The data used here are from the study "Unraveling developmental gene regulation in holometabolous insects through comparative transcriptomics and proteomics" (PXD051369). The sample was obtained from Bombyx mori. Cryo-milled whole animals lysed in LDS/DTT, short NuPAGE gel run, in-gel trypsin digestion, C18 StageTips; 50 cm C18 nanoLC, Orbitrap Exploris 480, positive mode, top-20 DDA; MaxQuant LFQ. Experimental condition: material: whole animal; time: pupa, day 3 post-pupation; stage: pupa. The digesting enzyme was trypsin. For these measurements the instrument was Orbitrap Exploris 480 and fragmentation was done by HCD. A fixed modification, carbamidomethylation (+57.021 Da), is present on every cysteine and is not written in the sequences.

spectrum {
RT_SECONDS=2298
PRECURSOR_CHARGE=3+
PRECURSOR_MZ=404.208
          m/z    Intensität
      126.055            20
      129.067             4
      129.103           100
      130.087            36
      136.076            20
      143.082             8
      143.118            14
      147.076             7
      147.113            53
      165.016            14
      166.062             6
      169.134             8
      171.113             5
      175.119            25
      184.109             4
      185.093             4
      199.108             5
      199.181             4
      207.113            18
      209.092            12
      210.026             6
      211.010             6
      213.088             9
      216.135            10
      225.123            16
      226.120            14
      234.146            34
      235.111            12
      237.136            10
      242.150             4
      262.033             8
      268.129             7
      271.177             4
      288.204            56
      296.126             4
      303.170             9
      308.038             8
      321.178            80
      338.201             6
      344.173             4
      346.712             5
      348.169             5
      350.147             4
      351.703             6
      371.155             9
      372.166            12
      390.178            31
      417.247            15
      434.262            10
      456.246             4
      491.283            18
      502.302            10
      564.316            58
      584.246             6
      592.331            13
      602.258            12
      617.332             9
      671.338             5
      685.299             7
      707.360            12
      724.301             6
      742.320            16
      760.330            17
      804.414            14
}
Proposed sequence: (ac)-QVHPDTGISSK 55% or other 45%
Observed mass: 1209.602 Da
Identified fragments:
* 129.103 = y1-H2O
* 321.178 = y3
* 147.113 = y1
* 130.087 = y1-NH3
* 234.146 = y2
* 390.178 = b3-NH3
* 491.283 = y5
* 760.330 = b7-NH3
* 804.414 = y8
* 592.331 = y6
* 602.258 = b5-NH3
* 707.360 = y7
* 216.135 = y2-H2O
* 434.262 = y4
* 303.170 = y3-H2O
* 371.155 = internal-PDTG
* 143.082 = a1
* 242.150 = a2
* 350.147 = internal-HPD